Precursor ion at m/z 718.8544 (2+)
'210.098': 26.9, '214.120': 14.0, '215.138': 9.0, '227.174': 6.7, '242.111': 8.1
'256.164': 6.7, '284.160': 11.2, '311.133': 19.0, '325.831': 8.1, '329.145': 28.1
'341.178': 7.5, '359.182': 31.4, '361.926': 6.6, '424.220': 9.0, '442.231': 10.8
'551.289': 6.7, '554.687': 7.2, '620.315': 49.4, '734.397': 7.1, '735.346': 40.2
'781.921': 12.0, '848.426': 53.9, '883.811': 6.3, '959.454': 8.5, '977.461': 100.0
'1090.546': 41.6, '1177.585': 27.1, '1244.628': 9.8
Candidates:
- TGTSIELDGSVW(+15.99)R | fair, 70%
- other | speculative, 30%
Precursor neutral mass: 1435.694 Da
Ions assigned: 242.11 (b3-18); 329.15 (b4-18); 359.18 (y2-18); 442.23 (b5-18); 620.32 (y5); 735.35 (y6); 848.43 (y7); 959.45 (y8-18); 977.46 (y8); 1090.55 (y9); 1177.59 (y10)

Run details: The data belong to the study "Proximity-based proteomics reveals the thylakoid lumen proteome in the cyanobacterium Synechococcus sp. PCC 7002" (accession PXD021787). The study covers Synechococcus sp. and Picosynechococcus sp. PCC 7002. Sample details: strain: PCC 7002; material: cells; medium: A+ medium, 37 °C, continuous light; treatment: biotin-phenol 2.5 mM 30 min then H2O2 10 mM 1 min (APEX2 labelling); extract: streptavidin enrichment of biotinylated proteins, on-bead trypsin digest. Cleaved with trypsin. Which instrument? Q Exactive HF-X. Where isotope peaks gave a fragment's charge, it was converted to its singly charged m/z.